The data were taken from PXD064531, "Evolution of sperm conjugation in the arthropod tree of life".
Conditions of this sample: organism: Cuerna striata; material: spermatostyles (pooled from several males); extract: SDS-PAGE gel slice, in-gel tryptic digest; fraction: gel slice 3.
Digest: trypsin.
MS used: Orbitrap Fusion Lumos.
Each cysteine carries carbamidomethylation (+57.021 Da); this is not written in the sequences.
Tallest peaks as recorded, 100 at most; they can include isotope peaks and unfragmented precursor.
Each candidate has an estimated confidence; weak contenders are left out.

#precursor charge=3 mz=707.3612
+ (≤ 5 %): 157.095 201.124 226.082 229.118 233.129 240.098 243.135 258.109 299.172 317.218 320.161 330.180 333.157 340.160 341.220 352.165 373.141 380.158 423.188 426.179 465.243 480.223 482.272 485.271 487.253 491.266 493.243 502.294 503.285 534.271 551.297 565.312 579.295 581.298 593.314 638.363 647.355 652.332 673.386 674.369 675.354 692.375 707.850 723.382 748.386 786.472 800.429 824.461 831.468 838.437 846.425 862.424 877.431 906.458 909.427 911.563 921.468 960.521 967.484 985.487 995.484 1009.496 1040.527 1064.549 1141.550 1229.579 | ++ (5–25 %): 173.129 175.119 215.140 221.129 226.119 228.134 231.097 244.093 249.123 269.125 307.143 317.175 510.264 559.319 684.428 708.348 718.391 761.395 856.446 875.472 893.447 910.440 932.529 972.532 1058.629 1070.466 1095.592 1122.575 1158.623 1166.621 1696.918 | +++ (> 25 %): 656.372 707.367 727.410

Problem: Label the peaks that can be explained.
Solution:
m/z 317.218: y3
m/z 502.294: y5
m/z 559.319: y6
m/z 656.372: y7
m/z 727.410: y8
m/z 856.446: y9
m/z 985.487: y10
m/z 493.243: y10²⁺
m/z 157.095: b2
m/z 228.134: b3
m/z 579.295: b6
m/z 692.375: b7
m/z 485.271: y5-NH3
m/z 243.135: y5-NH3²⁺
m/z 838.437: y9-H2O
m/z 967.484: y10-H2O
m/z 674.369: b7-H2O
m/z 761.395: b8-H2O
m/z 551.297: a6
m/z 226.119: internal-APG
m/z 269.125: internal-PGN
m/z 333.157: internal-GAFG
m/z 340.160: internal-APGN
m/z 352.165: internal-FGF
m/z 510.264: internal-PGNAGL

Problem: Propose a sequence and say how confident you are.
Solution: VGAFGFLSLENEEAPGNAGLK
Probability: 99%